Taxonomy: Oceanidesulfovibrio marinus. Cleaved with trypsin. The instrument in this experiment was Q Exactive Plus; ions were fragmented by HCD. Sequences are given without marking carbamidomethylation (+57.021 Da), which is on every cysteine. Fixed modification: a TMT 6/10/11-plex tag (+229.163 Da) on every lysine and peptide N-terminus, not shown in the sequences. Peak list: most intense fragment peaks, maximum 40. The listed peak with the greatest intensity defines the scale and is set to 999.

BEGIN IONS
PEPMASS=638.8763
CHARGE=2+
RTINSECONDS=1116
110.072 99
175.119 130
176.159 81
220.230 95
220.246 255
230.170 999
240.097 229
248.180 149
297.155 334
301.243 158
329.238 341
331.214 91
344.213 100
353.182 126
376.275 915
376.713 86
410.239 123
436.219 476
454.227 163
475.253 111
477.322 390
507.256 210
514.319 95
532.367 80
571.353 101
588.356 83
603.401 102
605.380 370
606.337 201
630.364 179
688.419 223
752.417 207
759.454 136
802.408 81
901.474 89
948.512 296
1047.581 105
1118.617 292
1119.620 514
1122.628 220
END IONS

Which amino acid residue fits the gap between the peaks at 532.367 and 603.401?
gap=71.034; residue=alanine (A); residue mass=71.037

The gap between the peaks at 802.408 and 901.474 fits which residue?
That is a gap of 99.066, so it matches valine (V) (residue mass 99.068).

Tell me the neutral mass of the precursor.
1275.738 Da, i.e. (m/z − 1.00728) × 2.

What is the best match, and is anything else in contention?
VGQCAGVK - 99%

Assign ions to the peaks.
376.275 [y1+], 532.367 [y3+], 603.401 [y4+], 948.512 [y7+], 329.238 [b1+], 514.319 [b3+], 802.408 [b6+], 901.474 [b7+], 301.243 [a1+], 630.364 [precursor-NH3++], 230.170 [tag ion]